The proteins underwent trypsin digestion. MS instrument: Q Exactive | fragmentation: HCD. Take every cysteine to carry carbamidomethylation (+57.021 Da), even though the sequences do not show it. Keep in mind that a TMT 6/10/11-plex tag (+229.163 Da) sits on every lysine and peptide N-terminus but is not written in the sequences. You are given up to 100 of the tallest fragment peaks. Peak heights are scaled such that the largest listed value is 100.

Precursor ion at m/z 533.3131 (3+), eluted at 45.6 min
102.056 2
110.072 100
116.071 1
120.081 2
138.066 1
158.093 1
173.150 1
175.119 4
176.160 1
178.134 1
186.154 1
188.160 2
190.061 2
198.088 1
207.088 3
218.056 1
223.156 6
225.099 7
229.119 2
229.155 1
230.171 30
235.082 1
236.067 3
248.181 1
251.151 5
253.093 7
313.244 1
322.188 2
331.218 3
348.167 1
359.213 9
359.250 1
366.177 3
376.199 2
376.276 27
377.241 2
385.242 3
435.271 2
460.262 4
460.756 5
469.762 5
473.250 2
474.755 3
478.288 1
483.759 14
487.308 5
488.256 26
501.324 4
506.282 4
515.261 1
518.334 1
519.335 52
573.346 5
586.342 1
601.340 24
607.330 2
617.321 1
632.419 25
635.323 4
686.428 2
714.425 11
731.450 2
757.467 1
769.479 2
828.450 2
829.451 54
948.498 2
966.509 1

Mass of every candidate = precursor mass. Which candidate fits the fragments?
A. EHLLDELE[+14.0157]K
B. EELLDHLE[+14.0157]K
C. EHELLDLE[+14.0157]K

B, peptide EELLDHLE[+14.0157]K. Number of matched b and y ions: 6 for A, 12 for B and 7 for C.

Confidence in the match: strong
Ions assigned:
immonium E	102.056
immonium H	110.072
int(HL-CO)	223.156
int(DH-CO)	225.099
int(LD)	229.119
intact tag	230.171
int(HL)	251.151
int(DH)	253.093
a1	331.218
b1	359.213
y1-NH3	359.250
int(LDH)	366.177
y1	376.276
y4++	385.242
a2	460.262
b6-H2O++	474.755
b6++	483.759
b2	488.256
y2-H2O	501.324
y2	519.335
a3	573.346
b3	601.340
y3	632.419
a4	686.428
b4	714.425
y4	769.479
b5	829.451
b6-H2O	948.498
b6	966.509